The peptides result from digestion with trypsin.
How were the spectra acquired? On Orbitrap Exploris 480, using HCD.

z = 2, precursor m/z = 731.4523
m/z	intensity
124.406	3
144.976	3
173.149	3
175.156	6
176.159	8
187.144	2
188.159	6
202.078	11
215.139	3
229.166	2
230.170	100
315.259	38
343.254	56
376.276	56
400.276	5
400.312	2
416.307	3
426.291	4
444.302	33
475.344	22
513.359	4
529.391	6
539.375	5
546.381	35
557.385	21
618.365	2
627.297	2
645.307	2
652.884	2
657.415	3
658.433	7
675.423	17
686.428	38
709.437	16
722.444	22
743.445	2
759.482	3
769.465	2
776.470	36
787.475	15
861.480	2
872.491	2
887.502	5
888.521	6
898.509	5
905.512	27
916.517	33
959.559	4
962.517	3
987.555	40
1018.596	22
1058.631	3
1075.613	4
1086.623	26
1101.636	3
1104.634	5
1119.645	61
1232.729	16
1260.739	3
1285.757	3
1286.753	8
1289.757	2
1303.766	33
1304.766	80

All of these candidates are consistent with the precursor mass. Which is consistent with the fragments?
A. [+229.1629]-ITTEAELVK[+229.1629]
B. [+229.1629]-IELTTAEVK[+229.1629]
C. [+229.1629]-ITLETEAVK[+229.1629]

It's C: [+229.1629]-ITLETEAVK[+229.1629].

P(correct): 0.99
What each peak is: {"376.276": "y1 +K[+229.1629]", "475.344": "y2 +V", "546.381": "y3 +A", "675.423": "y4 +E", "776.470": "y5 +T", "905.512": "y6 +E", "1018.596": "y7 +L", "1119.645": "y8 +T", "343.254": "b1 +[+229.1629]-I", "444.302": "b2 +T", "557.385": "b3 +L", "686.428": "b4 +E", "787.475": "b5 +T", "916.517": "b6 +E", "987.555": "b7 +A", "1086.623": "b8 +V", "657.415": "y4-H2O", "887.502": "y6-H2O", "1101.636": "y8-H2O", "426.291": "b2-H2O", "539.375": "b3-H2O", "769.465": "b5-H2O", "898.509": "b6-H2O", "315.259": "a1", "416.307": "a2", "529.391": "a3", "658.433": "a4", "759.482": "a5", "888.521": "a6", "959.559": "a7", "1058.631": "a8", "722.444": "prec-H2O++", "187.144": "internal TL-CO", "215.139": "internal TL", "230.170": "whole tag"}